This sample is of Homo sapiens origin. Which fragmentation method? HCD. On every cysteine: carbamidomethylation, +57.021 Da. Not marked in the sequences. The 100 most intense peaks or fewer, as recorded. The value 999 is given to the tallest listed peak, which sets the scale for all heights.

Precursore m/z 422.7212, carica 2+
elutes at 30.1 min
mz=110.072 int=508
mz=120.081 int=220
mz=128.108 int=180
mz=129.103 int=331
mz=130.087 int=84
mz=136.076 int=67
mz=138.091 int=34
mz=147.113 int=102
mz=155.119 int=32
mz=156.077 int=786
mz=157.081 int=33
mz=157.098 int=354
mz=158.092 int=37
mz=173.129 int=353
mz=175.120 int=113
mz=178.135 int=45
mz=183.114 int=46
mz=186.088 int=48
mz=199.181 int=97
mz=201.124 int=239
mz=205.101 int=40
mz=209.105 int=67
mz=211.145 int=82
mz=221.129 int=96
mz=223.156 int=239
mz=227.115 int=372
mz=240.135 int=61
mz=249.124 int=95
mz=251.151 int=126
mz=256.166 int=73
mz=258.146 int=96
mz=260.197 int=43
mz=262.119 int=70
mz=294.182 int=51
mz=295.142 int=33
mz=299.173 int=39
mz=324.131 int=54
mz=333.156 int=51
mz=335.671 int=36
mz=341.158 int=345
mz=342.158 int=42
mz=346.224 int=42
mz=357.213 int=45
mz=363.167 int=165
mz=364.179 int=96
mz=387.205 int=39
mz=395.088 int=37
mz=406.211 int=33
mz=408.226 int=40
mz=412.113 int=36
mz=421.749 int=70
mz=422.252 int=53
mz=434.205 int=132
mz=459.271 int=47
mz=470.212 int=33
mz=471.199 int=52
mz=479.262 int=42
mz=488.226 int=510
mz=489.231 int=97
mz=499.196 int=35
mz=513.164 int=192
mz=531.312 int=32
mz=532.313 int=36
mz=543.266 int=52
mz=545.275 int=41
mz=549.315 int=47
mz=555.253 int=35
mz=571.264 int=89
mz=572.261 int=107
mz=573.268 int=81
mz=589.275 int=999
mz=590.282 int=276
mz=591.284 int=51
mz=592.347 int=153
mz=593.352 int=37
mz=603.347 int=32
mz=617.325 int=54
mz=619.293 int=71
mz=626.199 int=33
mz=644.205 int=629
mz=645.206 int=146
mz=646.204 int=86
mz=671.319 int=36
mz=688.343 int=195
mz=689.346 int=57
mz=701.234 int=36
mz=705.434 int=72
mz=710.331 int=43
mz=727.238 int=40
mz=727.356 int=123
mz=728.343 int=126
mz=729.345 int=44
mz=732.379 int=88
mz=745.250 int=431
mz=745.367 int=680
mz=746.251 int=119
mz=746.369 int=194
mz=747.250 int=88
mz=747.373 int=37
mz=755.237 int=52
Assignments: 156.08 [y1 +H], 227.12 [y2 +A], 341.16 [y3 +N], 488.23 [y4 +F], 589.28 [y5 +T], 295.14 [y5^2], 688.34 [y6 +V], 745.37 [y7 +G], 157.10 [b2 +VG], 256.17 [b3 +V], 357.21 [b4 +T], 209.11 [y2-H2O], 324.13 [y3-NH3], 471.20 [y4-NH3], 571.26 [y5-H2O], 671.32 [y6-NH3], 335.67 [y6-H2O^2], 727.36 [y7-H2O], 728.34 [y7-NH3], 364.18 [y7-H2O^2], 129.10 [a2], 158.09 [internal-NA-CO], 173.13 [internal-VT-CO], 183.11 [internal-VT-H2O], 186.09 [internal-NA], 201.12 [internal-VT], 221.13 [internal-TF-CO], 240.14 [internal-GVT-H2O], 249.12 [internal-TF], 258.15 [internal-GVT], 262.12 [internal-FN], 333.16 [internal-FNA], 363.17 [internal-TFN], 434.21 [internal-TFNA], 110.07 [H immonium], 120.08 [F immonium], 157.08 [y1 13C], 342.16 [y3 13C], 489.23 [y4 13C], 590.28 [y5 13C], 591.28 [y5 13C2], 689.35 [y6 13C], 729.35 [y7-NH3 13C], 746.37 [y7 13C], 747.37 [y7 13C2]
Leading candidate: VGVTFNAH (prob. 99%)
Elemental formula: C38H57N11O11 | Error: +4.7 ppm | Source protein: Serine/threonine-protein phosphatase with EF-hands 1 (PPEF1, O14829) | Residues: 328-335 | Residues whose order the peaks leave open: none